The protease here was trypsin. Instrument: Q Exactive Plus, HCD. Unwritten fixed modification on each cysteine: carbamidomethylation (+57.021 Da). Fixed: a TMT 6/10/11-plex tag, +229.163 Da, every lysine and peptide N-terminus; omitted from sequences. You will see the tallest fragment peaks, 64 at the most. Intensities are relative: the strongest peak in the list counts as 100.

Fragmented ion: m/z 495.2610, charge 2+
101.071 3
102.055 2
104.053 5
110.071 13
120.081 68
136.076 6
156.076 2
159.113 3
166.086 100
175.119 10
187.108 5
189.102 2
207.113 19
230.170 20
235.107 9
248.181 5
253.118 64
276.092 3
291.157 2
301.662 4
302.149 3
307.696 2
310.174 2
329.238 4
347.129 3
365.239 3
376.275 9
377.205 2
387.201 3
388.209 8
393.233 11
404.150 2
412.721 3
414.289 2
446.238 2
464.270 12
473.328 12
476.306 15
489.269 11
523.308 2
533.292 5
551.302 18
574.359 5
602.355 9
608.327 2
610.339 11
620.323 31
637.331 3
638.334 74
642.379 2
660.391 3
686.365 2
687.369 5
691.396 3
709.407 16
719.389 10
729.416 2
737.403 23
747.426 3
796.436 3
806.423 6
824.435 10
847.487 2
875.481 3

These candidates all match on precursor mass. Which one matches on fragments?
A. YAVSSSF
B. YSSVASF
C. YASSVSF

It is C, YASSVSF. Ion types: b and y; matched: 6 for A, 5 for B and 8 for C.

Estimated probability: 99%
Marked peaks: 166.09 (y1), 253.12 (y2), 393.23 (b1), 464.27 (b2), 551.30 (b3), 638.33 (b4), 737.40 (b5), 824.44 (b6), 235.11 (y2-H2O), 533.29 (b3-H2O), 620.32 (b4-H2O), 719.39 (b5-H2O), 806.42 (b6-H2O), 365.24 (a1), 523.31 (a3), 610.34 (a4), 709.41 (a5), 796.44 (a6), 159.11 (int. SV-CO), 187.11 (int. SV), 120.08 (Imm-F), 136.08 (Imm-Y), 230.17 (tag ion)